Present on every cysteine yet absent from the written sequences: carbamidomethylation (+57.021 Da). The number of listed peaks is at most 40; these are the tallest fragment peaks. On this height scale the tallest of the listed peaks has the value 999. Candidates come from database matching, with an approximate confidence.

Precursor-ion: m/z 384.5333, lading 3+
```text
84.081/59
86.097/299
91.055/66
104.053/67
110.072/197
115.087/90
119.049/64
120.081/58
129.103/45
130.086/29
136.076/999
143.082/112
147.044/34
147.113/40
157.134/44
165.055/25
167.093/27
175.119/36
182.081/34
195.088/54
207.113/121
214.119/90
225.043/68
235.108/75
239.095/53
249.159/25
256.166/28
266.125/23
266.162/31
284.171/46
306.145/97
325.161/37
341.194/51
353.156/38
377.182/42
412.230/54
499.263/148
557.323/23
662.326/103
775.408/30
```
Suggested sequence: YAAALYSAGHK
ID confidence: confident, 99%
Other contenders: none found
Chemical formula: C53H78N14O15 | Matched intensity: 82% | Order taken from the database: Y1-A2
Assigned peaks:
mz,ion
84.081,immonium K-NH3
86.097,immonium L/I
110.072,immonium H
115.087,int. AA-CO
129.103,y1-H2O
130.086,y1-NH3
136.076,immonium Y
143.082,int. AA
147.113,y1
167.093,int. GH-CO
195.088,int. GH
207.113,a2
214.119,int. AAA
235.108,b2
256.166,int. AAL
266.125,int. AGH
266.162,y2-H2O
284.171,y2
306.145,b3
341.194,y3
353.156,int. SAGH
377.182,b4
412.230,y4
499.263,y5
662.326,y6
775.408,y7

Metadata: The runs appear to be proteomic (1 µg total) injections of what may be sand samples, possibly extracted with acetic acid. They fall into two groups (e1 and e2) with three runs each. Enzyme: trypsin. Fragment ions were generated by HCD.